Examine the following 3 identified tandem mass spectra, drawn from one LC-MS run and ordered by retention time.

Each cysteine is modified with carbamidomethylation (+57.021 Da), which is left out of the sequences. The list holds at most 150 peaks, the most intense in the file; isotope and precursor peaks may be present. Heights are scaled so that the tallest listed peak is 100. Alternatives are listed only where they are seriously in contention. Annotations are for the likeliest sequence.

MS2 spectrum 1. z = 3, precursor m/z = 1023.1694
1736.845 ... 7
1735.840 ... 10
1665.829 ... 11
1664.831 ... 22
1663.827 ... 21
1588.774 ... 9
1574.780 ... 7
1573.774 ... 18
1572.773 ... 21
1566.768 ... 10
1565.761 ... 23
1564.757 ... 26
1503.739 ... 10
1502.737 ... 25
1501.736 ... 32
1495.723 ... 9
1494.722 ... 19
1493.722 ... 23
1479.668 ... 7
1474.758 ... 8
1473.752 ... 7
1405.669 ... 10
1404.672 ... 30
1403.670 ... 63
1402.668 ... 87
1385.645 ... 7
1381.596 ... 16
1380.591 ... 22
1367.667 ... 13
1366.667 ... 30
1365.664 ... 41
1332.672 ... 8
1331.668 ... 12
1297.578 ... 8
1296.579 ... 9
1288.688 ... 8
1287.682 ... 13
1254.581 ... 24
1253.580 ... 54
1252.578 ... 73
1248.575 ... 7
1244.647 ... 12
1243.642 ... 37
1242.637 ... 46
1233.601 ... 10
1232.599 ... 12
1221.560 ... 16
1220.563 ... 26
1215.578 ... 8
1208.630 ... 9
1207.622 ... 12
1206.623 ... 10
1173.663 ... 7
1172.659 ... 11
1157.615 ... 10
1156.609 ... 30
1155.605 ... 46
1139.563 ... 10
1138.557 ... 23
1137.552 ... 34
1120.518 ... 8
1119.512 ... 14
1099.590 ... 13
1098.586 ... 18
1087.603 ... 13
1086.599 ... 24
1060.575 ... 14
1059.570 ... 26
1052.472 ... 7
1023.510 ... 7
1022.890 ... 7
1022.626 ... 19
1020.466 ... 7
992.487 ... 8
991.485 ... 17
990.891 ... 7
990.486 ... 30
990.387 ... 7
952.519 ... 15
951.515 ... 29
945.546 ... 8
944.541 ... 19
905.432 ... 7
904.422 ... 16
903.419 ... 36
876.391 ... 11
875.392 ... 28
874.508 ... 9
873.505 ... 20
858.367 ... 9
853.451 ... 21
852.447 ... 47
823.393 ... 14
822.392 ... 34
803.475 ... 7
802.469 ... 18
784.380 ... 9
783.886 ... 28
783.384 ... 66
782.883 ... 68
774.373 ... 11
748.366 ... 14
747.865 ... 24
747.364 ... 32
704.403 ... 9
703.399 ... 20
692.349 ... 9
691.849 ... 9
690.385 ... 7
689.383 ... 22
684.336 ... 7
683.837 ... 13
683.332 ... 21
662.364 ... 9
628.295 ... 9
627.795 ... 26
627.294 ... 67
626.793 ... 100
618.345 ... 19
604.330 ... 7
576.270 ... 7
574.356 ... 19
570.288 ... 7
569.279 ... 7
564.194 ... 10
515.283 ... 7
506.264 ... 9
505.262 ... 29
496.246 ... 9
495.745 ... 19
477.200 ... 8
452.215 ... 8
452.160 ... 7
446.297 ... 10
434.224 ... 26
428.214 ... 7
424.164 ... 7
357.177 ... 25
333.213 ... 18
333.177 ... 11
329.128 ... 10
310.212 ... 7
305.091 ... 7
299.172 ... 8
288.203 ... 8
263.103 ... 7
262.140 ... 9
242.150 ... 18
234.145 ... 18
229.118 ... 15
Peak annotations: 234.145: y_2+, 242.150: int AAV, 333.213: y_3+, 357.177: int ELGG, 446.297: y_4+, 477.200: int SM(ox)EL, 574.356: y_6+, 576.270: b_5+, 703.399: y_7+, 704.403: y_7+ M+1, 802.469: y_8+, 803.475: y_8+ M+1, 858.367: b_9-NH3+, 873.505: y_9+, 874.508: y_9+ M+1, 875.392: b_9+, 876.391: b_9+ M+1, 944.541: y_10+, 945.546: y_10+ M+1, 1059.570: y_11+, 1060.575: y_11+ M+1, 1119.512: b_11+, 1120.518: b_11+ M+1, 1172.659: y_12+, 1173.663: y_12+ M+1, 1215.578: b_12-NH3+, 1232.599: b_12+, 1233.601: b_12+ M+1, 1287.682: y_13+, 1288.688: y_13+ M+1, 1331.668: b_13+, 1332.672: b_13+ M+1, 1473.752: y_15+, 1474.758: y_15+ M+1, 1588.774: y_16+, 1735.840: y_17+, 1736.845: y_17+ M+1
Proposed peptide: VSM(ox)ELGGNAPFIVFDDADLDAAVEGAIVSK picked at isotope +1
P(correct): 99%
Bonds covered: 18 of 29
Source protein: NADP-dependent succinate-semialdehyde dehydrogenase I (gabD3, Q0K100)
Protein positions: 251-280
Observed mass: 3066.486 Da (M+1 peak)

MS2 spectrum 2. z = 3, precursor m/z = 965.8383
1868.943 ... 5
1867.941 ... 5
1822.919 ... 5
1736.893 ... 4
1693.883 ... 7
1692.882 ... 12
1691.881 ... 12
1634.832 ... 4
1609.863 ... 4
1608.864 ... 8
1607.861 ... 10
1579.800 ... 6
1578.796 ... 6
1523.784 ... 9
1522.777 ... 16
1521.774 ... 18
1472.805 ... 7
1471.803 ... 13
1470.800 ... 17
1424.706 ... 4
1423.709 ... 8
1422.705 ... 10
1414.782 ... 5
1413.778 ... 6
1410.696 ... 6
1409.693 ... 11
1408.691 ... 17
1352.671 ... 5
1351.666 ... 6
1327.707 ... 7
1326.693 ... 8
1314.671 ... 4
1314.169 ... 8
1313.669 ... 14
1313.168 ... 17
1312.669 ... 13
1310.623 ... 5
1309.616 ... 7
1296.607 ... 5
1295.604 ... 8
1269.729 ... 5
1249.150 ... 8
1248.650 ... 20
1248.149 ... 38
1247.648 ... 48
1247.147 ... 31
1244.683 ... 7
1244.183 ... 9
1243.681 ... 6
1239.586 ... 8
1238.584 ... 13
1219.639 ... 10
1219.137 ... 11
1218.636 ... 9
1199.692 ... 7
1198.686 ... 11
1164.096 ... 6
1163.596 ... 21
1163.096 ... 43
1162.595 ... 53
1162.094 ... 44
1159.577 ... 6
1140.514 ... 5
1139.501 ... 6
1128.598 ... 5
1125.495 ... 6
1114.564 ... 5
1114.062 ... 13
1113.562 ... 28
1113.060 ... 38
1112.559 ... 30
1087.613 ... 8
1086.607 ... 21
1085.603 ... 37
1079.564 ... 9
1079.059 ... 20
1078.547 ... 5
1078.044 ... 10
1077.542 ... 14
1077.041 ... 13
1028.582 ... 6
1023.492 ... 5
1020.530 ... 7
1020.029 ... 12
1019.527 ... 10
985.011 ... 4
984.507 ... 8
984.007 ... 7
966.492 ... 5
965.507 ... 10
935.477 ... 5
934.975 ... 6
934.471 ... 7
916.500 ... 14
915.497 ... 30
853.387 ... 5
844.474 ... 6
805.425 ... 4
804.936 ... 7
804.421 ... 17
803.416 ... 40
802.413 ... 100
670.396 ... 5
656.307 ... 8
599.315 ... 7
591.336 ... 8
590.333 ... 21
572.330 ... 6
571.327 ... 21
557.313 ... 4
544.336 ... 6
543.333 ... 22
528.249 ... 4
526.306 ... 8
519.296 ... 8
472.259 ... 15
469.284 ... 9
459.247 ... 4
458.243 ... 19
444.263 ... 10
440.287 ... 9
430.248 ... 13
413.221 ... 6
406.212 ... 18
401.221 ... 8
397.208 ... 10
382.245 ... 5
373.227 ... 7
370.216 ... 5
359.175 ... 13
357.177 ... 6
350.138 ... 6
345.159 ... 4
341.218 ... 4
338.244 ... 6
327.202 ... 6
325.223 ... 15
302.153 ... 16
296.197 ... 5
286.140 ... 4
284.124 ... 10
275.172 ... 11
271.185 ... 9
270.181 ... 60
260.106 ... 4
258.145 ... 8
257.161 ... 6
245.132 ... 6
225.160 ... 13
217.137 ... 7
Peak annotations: 217.137: int LM-CO, 245.132: int LM, 257.161: y_2-H2O+, 258.145: y_2-NH3+, 260.106: int MQ, 270.181: b_3+, 271.185: b_3+ M+1, 275.172: y_2+, 284.124: int PDA, 286.140: int VAD, 302.153: int GLM, 341.218: int GIVA, 357.177: int VADA, 359.175: int GLMG, 373.227: a_4+, 397.208: int IPDA, 401.221: b_4+, 406.212: y_3+, 430.248: a_5+, 458.243: b_5+, 459.247: b_5+ M+1, 519.296: y_4+, 528.249: int PDALM, 543.333: a_6+, 544.336: a_6+ M+1, 571.327: b_6+, 572.330: b_6+ M+1, 590.333: y_5+, 591.336: y_5+ M+1, 656.307: int PDALMQ, 670.396: b_7+, 802.413: y_7+, 803.416: y_7+ M+1, 804.421: y_7+ M+2, 805.425: y_7+ M+3, 915.497: y_8+, 916.500: y_8+ M+1, 934.471: y_18++, 934.975: y_18++ M+1, 935.477: y_18++ M+2, 984.007: y_19++, 984.507: y_19++ M+1, 985.011: y_19++ M+2, 1019.527: y_20++, 1020.029: y_20++ M+1, 1020.530: y_20++ M+2, 1028.582: y_9+, 1077.041: y_21++, 1077.542: y_21++ M+1, 1078.044: y_21++ M+2, 1078.547: y_21++ M+3, 1085.603: y_10+, 1086.607: y_10+ M+1, 1087.613: y_10+ M+2, 1112.559: y_22++, 1113.060: y_22++ M+1, 1113.562: y_22++ M+2, 1114.062: y_22++ M+3, 1162.094: y_23++, 1162.595: y_23++ M+1, 1163.096: y_23++ M+2, 1163.596: y_23++ M+3, 1198.686: y_11+, 1199.692: y_11+ M+1, 1218.636: y_24++, 1219.137: y_24++ M+1, 1219.639: y_24++ M+2, 1247.147: y_25++, 1247.648: y_25++ M+1, 1248.149: y_25++ M+2, 1248.650: y_25++ M+3, 1269.729: y_12+, 1312.669: y_26++, 1313.168: y_26++ M+1, 1313.669: y_26++ M+2, 1314.169: y_26++ M+3, 1413.778: y_14+, 1414.782: y_14+ M+1, 1470.800: y_15+, 1471.803: y_15+ M+1, 1472.805: y_15+ M+2, 1607.861: y_16+, 1608.864: y_16+ M+1, 1609.863: y_16+ M+2, 1736.893: y_17+, 1867.941: y_18+, 1868.943: y_18+ M+1
Proposed peptide: VGLMGIVADAVMEHGGSAIGIIPDALMQK picked at isotope +2
P(correct): 99%
Bonds covered: 23 of 28
Source protein: Cytokinin riboside 5'-monophosphate phosphoribohydrolase (H16_A1025, Q0KCV4)
Protein positions: 43-71
Observed mass: 2894.493 Da (M+2 peak)

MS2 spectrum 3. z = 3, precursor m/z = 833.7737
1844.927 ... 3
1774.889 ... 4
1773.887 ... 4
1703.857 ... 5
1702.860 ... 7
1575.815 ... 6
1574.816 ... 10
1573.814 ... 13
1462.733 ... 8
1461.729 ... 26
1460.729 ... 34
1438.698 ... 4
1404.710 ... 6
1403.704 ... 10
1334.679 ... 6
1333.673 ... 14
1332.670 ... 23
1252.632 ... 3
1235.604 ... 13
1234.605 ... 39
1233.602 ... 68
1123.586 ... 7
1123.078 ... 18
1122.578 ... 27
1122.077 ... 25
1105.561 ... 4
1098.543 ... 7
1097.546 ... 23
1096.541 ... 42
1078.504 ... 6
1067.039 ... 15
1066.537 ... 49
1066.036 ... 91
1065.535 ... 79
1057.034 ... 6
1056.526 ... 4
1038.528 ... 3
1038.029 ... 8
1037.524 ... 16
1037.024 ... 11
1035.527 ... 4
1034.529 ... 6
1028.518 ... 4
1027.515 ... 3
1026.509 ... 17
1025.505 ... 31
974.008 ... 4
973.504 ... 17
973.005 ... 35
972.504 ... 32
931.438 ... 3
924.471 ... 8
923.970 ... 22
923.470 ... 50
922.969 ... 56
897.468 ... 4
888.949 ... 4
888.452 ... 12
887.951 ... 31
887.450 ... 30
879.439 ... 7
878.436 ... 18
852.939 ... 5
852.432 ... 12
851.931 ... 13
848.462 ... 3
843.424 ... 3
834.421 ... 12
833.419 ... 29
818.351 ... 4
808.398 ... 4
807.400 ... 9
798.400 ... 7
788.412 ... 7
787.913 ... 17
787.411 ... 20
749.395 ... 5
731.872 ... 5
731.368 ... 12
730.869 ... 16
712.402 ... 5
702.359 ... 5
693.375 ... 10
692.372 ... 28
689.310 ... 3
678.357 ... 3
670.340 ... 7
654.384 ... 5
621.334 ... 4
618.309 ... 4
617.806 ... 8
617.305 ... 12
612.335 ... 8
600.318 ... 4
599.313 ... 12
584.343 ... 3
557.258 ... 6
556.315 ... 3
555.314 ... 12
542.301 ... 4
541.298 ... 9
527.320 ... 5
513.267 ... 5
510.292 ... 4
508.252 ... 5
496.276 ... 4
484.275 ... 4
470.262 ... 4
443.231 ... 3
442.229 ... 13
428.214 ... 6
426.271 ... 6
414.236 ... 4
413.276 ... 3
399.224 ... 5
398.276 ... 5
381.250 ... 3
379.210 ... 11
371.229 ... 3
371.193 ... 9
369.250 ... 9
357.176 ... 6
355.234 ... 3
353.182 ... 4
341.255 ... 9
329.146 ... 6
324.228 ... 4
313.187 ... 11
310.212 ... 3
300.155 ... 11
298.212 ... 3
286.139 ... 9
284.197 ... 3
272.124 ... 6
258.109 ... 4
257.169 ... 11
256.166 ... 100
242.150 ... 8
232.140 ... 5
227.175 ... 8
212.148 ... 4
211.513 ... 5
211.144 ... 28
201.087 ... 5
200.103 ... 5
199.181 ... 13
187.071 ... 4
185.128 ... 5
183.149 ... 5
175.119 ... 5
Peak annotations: 175.119: y_1+, 185.128: int AL, 187.071: int GE, 199.181: int LL-CO, 201.087: int AE, 227.175: int LL, 232.140: y_2+, 242.150: int VAA, 256.166: b_3+, 257.169: b_3+ M+1, 258.109: int ADA, 272.124: int AAE, 284.197: int LLG, 286.139: int GEV, 298.212: int ALL, 300.155: int LGE, 341.255: a_4+, 355.234: int ALLG, 357.176: int GEVA, 369.250: b_4+, 371.193: int EVAA, 379.210: y_3+, 398.276: a_5+, 399.224: int LGEV, 426.271: b_5+, 508.252: y_4+, 527.320: a_6+, 555.314: b_6+, 556.315: b_6+ M+1, 617.305: y_11++, 617.806: y_11++ M+1, 618.309: y_11++ M+2, 621.334: y_5+, 654.384: b_7+, 692.372: y_6+, 693.375: y_6+ M+1, 702.359: y_13++, 730.869: y_14++, 731.368: y_14++ M+1, 731.872: y_14++ M+2, 787.411: y_15++, 787.913: y_15++ M+1, 788.412: y_15++ M+2, 807.400: y_7+, 808.398: y_7+ M+1, 843.424: y_16-NH3++, 851.931: y_16++, 852.432: y_16++ M+1, 852.939: y_16++ M+2, 878.436: y_8+, 879.439: y_8+ M+1, 887.450: y_17++, 887.951: y_17++ M+1, 888.452: y_17++ M+2, 888.949: y_17++ M+3, 922.969: y_18++, 923.470: y_18++ M+1, 923.970: y_18++ M+2, 924.471: y_18++ M+3, 972.504: y_19++, 973.005: y_19++ M+1, 973.504: y_19++ M+2, 974.008: y_19++ M+3, 1025.505: y_9+, 1026.509: y_9+ M+1, 1027.515: y_9+ M+2, 1028.518: y_20-NH3++, 1037.024: y_20++, 1037.524: y_20++ M+1, 1038.029: y_20++ M+2, 1038.528: y_20++ M+3, 1056.526: y_21-H2O++, 1057.034: y_21-H2O++ M+1, 1065.535: y_21++, 1066.036: y_21++ M+1, 1066.537: y_21++ M+2, 1067.039: y_21++ M+3, 1096.541: y_10+, 1097.546: y_10+ M+1, 1098.543: y_10+ M+2, 1122.077: y_22++, 1122.578: y_22++ M+1, 1123.078: y_22++ M+2, 1123.586: y_22++ M+3, 1233.602: y_11+, 1234.605: y_11+ M+1, 1235.604: y_11+ M+2, 1332.670: y_12+, 1333.673: y_12+ M+1, 1334.679: y_12+ M+2, 1403.704: y_13+, 1404.710: y_13+ M+1, 1460.729: y_14+, 1461.729: y_14+ M+1, 1462.733: y_14+ M+2, 1573.814: y_15+, 1574.816: y_15+ M+1, 1575.815: y_15+ M+2, 1702.860: y_16+, 1703.857: y_16+ M+1, 1773.887: y_17+, 1774.889: y_17+ M+1, 1844.927: y_18+
Proposed peptide: AALLGEVAAELGAVHAFADALEFGR picked at isotope +1
P(correct): 99%
Bonds covered: 22 of 24
Source protein: Chemotaxis protein CheA (pilL2, Q0KDN3)
Protein positions: 601-625
Observed mass: 2498.299 Da (M+1 peak)

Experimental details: In terms of species, the sample is from Cupriavidus necator H16. Sample details: strain: H16 (DSM 428); genome: GCA_000009285.2; material: whole cells; setting: chemostat steady state; medium: minimal medium, ammonium limitation (fructose carbon source); dilution rate: 0.25 per hour. Digestion was done with trypsin. The mass spectrometer used was Q Exactive HF, with HCD as the fragmentation method.